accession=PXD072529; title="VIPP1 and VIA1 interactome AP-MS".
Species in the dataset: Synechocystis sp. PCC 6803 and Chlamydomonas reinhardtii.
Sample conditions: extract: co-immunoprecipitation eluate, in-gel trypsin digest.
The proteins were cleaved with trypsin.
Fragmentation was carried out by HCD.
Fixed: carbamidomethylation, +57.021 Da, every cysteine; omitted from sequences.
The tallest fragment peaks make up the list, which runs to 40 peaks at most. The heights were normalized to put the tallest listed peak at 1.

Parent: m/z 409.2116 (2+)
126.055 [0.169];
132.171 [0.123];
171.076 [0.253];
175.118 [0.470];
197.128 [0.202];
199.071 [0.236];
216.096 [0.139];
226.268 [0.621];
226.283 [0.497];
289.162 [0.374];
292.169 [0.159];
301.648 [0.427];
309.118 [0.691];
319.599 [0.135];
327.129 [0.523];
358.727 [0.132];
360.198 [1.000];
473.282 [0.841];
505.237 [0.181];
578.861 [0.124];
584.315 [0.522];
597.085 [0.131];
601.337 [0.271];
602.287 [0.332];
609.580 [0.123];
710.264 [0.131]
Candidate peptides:
* ESQLANR (confidence 99%)
Monoisotopic mass: 816.4090 Da
Precursor mass error: -0.4 ppm
Explained intensity: 50%
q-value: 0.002
From protein: NAD(P)-binding domain-containing protein (CHLRE_06g269050v5, A0A2K3DN68)
Precursor neutral mass: 816.409 Da
Fragment ions:
360.198: y3
473.282: y4
327.129: b3-H2O
584.315: y5-NH3
175.118: y1
289.162: y2
601.337: y5
199.071: b2-H2O
216.096: internal-SQ